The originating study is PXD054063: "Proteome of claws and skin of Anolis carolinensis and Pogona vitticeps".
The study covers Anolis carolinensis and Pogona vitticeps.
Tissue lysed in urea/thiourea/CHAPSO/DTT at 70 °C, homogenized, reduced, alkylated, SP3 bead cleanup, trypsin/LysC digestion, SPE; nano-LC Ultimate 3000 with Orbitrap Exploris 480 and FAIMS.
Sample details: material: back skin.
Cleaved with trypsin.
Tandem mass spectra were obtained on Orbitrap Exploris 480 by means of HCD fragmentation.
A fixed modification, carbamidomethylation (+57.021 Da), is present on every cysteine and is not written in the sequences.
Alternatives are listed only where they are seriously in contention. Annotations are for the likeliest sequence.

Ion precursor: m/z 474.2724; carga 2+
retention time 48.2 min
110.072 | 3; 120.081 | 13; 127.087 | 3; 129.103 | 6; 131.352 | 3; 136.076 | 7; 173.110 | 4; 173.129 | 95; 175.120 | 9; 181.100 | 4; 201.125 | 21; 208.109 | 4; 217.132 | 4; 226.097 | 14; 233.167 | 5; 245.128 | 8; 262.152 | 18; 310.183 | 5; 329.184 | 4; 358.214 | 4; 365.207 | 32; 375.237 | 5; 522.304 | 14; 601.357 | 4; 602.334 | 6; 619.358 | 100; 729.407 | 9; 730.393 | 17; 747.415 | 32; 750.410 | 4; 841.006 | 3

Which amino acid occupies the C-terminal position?
Arginine, i.e. R.

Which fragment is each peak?
120.081: immonium F
173.129: a2
175.120: y1
201.125: b2
245.128: y2-NH3
262.152: y2
310.183: y5++
329.184: b3
358.214: y3-NH3
365.207: y6-H2O++
375.237: y3
522.304: y4
602.334: y5-NH3
619.358: y5
729.407: y6-H2O
730.393: y6-NH3
747.415: y6

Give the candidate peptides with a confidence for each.
SIQPFISR
Posterior probability: 0.99
Other candidates: n/a

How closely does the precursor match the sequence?
The error is +7.0 ppm, given a calculated m/z of 474.2691.

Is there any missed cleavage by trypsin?
It has none.